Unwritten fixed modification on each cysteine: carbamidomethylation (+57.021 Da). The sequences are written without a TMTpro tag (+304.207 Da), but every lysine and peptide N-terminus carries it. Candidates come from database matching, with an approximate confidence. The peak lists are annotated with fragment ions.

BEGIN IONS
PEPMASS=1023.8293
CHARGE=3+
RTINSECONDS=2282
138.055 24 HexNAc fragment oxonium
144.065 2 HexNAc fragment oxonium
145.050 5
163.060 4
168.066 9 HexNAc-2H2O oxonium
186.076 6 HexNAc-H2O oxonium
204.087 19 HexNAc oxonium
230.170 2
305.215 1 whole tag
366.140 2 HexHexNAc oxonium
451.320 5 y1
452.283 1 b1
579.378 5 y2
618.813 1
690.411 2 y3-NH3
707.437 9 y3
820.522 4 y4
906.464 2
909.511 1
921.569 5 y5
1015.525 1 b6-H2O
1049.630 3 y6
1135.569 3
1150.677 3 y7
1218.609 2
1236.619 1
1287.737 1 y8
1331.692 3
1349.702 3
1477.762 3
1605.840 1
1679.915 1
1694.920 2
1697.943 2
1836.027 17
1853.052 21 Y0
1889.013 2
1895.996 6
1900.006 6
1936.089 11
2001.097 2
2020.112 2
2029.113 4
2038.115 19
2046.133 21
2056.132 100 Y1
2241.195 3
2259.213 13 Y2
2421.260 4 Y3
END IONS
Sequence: FN[Glycan:HexNAc2Hex5]HTQTIQQK (confidence 90%)
Monoisotopic mass: 3068.4681 Da | Intensity explained: 65% | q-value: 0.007 | Measured neutral mass: 3068.466 Da

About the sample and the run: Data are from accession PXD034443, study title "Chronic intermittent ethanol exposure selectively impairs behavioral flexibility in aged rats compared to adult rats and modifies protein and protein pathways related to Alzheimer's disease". The material is from Rattus norvegicus. Conditions of this sample: material: hippocampus; time: young adult (8 weeks old at start); tmt mix: ethanol gavage and water gavage rats; fraction: 6. Peptides were generated by digestion with trypsin. Instrument: Q Exactive HF.